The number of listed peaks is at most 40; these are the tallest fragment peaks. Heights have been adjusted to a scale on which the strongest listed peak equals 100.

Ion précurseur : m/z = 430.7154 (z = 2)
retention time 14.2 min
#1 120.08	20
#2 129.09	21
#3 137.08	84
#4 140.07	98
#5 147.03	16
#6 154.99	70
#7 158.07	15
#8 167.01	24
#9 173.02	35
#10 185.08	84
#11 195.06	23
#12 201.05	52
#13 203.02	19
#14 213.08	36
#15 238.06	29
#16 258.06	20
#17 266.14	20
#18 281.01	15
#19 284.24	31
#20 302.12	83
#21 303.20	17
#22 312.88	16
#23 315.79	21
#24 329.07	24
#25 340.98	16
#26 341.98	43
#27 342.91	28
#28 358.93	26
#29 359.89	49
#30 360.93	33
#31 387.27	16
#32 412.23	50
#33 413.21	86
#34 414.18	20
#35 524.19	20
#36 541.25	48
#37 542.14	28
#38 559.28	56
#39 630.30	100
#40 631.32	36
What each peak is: 630.30 is y5; 137.08 is y1-H2O; 302.12 is b3 or y2; 154.99 is y1; 559.28 is y4; 412.23 is y3-H2O; 631.32 is y5 M+1; 213.08 is b2-H2O; 315.79 is y5(2+); 120.08 is imm(F); 203.02 is a2
Sequences that fit:
1. ETAEQFK[Label:13C(6)15N(2)] | firm
Elemental formula: C31[13C]6H57N7[15N]2O14
Calculated mass: 859.4167 Da
Matched intensity: 38%
Cleavages seen: 3 of 6
Source protein: Fatty acid synthase subunit alpha (FAS2, P19097)
Residues: 1139-1145
Species: Saccharomyces cerevisiae

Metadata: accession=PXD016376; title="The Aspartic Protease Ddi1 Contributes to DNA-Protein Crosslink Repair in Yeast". Species sampled: Saccharomyces cerevisiae. The study asks whether the conserved aspartic protease Ddi1 helps repair DNA-protein crosslinks in budding yeast. Chromatin from yeast lacking WSS1 and DDI1, complemented with either wild-type DDI1 or the protease-dead ddi1-D220A and treated with hydroxyurea, was compared by SILAC proteomics. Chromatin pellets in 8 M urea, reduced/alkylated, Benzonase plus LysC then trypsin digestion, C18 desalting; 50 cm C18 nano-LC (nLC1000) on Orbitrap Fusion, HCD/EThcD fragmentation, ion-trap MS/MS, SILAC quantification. Recorded for this sample: material: chromatin fraction. Protease used: trypsin. Precursors were fragmented using HCD; instrument: Orbitrap Fusion. Expect fragment mass errors of up to 0.5 m/z.